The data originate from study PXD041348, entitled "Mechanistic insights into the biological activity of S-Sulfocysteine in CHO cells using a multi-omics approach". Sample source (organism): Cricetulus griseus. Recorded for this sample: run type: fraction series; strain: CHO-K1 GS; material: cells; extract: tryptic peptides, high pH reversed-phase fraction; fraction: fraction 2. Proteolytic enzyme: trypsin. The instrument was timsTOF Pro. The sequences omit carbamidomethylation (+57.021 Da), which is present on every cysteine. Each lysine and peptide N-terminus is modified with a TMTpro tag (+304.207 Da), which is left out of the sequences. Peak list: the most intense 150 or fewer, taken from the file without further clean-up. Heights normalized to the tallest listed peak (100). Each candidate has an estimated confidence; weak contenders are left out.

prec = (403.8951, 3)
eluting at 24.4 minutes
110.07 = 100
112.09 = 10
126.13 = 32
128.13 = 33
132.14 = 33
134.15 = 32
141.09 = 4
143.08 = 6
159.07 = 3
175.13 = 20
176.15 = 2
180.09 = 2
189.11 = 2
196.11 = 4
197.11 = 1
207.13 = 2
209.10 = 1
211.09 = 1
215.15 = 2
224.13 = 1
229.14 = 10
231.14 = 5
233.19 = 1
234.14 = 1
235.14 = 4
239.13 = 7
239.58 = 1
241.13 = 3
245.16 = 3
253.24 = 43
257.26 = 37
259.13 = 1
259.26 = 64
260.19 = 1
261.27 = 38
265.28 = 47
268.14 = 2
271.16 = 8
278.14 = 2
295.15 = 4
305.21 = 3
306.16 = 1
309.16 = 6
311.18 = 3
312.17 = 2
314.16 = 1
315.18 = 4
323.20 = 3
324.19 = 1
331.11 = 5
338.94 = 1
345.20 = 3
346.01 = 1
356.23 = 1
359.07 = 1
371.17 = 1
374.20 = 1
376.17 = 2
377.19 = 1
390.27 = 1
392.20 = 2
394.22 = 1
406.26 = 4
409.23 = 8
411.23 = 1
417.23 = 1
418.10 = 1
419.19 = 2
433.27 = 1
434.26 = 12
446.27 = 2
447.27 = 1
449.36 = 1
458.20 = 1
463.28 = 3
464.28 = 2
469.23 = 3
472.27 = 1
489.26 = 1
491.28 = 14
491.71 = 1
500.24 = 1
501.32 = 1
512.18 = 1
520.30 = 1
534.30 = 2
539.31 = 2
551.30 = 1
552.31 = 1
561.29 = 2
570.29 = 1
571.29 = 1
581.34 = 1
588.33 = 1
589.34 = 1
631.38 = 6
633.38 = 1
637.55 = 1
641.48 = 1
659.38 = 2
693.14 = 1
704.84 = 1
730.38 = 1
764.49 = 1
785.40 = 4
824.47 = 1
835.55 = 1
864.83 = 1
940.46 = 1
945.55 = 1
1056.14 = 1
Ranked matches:
- EGPAAAPHR - 0.95
Modifications: only the fixed ones
Elemental formula: C46[13C]7H85N15[15N]2O15
Precursor error: +4.0 ppm
Matched intensity: 42%
Backbone bonds with an ion: 6 of 8
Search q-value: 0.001
Residues whose order the peaks leave open: H8-R9
Fragment annotation: 312.17 = y2 | 409.23 = y3 | 551.30 = y5 | 434.26 = b1 | 491.28 = b2 | 588.33 = b3 | 659.38 = b4 | 295.15 = y2-NH3 | 392.20 = y3-NH3 | 406.26 = a1 | 463.28 = a2 | 631.38 = a4 | 306.16 = int APH | 377.19 = int AAPH | 110.07 = Imm-H | 305.21 = cleaved tag | 126.13 = reporter | 128.13 = reporter | 132.14 = reporter | 134.15 = reporter | 552.31 = y5 iso1 | 589.34 = b3 iso1